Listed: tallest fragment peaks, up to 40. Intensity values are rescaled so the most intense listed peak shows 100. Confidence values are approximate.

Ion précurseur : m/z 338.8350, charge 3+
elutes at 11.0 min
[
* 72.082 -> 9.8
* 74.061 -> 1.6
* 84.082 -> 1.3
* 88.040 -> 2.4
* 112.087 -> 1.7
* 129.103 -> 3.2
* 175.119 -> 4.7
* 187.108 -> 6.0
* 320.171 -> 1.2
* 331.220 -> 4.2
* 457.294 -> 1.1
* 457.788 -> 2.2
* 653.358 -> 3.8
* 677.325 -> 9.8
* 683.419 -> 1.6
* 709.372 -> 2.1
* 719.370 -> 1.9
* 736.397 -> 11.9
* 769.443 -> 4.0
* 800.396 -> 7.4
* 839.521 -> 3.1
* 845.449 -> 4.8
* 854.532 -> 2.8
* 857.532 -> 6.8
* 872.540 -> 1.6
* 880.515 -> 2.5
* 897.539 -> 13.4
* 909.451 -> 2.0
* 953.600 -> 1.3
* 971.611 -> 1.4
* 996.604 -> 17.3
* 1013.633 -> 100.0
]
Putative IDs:
* DVM(+15.99)GRGHAR	90%
Precursor mass error: +0.7 ppm
Share of listed intensity explained: 20%
Bond coverage: 3 of 8
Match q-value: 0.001
Species: Homo sapiens
Measured neutral mass: 1013.483 Da
Residues the ladder does not order: D1-V2, G4-A8
Peaks accounted for: imm. V at 72.082, a1 at 88.040, imm. R-NH3 at 112.087, y1 at 175.119, a2 at 187.108, y6 at 653.358, y7-CH4SO at 736.397, y7 at 800.396

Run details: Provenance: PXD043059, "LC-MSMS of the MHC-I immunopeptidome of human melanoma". The analysed material came from Homo sapiens. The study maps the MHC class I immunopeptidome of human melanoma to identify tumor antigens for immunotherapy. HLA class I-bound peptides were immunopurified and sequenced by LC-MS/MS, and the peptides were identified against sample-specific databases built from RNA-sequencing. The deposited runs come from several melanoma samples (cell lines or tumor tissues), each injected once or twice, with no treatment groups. Recorded for this sample: extract: MHC class I immunoprecipitated peptides. No protease was added before measurement. Spectra were acquired on orbitrap.